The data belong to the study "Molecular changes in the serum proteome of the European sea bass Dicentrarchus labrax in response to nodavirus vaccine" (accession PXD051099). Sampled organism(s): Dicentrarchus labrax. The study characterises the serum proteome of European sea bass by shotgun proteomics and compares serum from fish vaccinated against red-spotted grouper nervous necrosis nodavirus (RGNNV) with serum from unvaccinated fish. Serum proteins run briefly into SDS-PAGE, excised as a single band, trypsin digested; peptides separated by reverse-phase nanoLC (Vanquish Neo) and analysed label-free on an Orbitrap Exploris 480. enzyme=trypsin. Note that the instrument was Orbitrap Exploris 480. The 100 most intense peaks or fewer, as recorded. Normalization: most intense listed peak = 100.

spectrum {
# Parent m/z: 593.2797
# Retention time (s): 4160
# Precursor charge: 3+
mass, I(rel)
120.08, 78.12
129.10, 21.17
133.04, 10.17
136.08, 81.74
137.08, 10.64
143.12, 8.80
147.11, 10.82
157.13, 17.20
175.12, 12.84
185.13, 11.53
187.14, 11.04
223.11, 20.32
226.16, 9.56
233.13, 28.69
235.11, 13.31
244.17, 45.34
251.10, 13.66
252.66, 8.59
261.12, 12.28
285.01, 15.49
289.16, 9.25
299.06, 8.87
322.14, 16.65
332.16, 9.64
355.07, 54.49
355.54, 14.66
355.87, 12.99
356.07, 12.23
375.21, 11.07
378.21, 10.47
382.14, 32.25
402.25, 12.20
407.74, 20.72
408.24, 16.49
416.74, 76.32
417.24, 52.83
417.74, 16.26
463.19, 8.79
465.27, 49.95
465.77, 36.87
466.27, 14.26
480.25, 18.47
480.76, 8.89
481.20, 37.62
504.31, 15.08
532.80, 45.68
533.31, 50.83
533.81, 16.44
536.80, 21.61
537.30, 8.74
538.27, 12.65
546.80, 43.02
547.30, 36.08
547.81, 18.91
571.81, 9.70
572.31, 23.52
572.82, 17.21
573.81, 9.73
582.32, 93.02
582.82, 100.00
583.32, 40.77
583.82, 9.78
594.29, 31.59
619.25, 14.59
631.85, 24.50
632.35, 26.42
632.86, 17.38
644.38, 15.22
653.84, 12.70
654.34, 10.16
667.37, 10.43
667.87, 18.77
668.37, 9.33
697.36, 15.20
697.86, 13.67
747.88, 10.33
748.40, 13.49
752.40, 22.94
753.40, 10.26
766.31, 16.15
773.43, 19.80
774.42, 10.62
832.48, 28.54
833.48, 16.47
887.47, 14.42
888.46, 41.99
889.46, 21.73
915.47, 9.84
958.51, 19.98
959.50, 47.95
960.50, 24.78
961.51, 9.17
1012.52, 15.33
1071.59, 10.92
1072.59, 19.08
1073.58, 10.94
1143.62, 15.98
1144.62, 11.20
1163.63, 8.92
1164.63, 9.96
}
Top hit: DKNTC(+57.02)FPYTIYMPK
Conf.: very high, 99%
Alternatives: none found
PTMs: carbamidomethylation on C5
Calculated monoisotopic mass: 1776.8215 Da
Precursor error: -2.4 ppm
Matched intensity: 17%
Backbone bonds with an ion: 8 of 13
Precursor neutral mass: 1776.817 Da
Order not shown by the fragments: D1-C5, T9-I10
Fragment annotation:
120.08  Imm-F
129.10  y1-H2O
133.04  Imm-C(cam)
136.08  Imm-Y
137.08  Imm-Y isotope
147.11  y1
226.16  y2-H2O
244.17  y2
261.12  y4-NH3^2+
375.21  y3
538.27  y4
619.25  b5
752.40  y6
766.31  b6
915.47  y7
1012.52  y8